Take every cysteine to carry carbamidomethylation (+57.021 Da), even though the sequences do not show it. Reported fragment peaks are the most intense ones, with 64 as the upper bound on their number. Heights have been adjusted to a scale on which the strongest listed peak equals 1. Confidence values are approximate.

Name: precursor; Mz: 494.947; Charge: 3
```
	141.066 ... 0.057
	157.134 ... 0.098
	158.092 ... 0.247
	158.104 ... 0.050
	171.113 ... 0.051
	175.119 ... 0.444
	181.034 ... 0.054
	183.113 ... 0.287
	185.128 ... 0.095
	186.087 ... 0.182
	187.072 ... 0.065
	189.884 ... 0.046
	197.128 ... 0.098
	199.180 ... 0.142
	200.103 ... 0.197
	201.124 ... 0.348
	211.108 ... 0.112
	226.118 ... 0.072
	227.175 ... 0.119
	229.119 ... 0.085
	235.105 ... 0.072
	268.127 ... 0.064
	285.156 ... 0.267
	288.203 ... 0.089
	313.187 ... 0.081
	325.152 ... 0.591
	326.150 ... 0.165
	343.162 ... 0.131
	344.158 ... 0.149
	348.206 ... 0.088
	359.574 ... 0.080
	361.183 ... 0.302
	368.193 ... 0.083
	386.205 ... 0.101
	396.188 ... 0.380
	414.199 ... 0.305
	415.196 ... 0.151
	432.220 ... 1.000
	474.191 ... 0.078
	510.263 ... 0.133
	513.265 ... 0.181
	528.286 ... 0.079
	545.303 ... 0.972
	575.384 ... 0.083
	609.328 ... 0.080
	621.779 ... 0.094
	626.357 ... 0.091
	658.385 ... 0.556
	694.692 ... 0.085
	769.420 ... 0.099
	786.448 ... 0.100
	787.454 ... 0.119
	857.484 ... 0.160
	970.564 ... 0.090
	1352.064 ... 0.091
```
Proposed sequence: EVNAVLAQILAGER (almost certain)
Formula: C64H111N19O21; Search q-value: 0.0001; Taxon: Madurella mycetomatis; Order not shown by the fragments: E1-V2, G12-E13
Labelled peaks:
| m/z | ion |
|---|---|
| 175.119 | y1 |
| 361.183 | y3 |
| 432.220 | y4 |
| 545.303 | y5 |
| 658.385 | y6 |
| 786.448 | y7 |
| 857.484 | y8 |
| 970.564 | y9 |
| 229.119 | b2 |
| 343.162 | b3 |
| 414.199 | b4 |
| 513.265 | b5 |
| 626.357 | b6 |
| 158.092 | y1-NH3 |
| 344.158 | y3-NH3 |
| 415.196 | y4-NH3 |
| 769.420 | y7-NH3 |
| 211.108 | b2-H2O |
| 325.152 | b3-H2O |
| 396.188 | b4-H2O |
| 609.328 | b6-NH3 |
| 201.124 | a2 |
| 386.205 | a4 |
| 157.134 | internal-LA-CO |
| 171.113 | internal-AV |
| 185.128 | internal-LA |
| 186.087 | internal-NA |
| 187.072 | internal-GE |
| 199.180 | internal-IL-CO |
| 200.103 | internal-AQ |
| 227.175 | internal-IL |
| 285.156 | internal-VNA |
| 313.187 | internal-LAQ |

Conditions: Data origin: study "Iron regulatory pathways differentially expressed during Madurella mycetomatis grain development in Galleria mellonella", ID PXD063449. Source species: Madurella mycetomatis. Sample conditions: strain: MM55; material: mycelia; treatment: iron limitation; time: 7 days; medium: iron-deplete yeast nitrogen base with glucose and glutamine, pH 6.5; extract: SDS lysate, FASP tryptic digest. Protein cleavage by trypsin. Fragmentation: HCD; instrument: Q Exactive.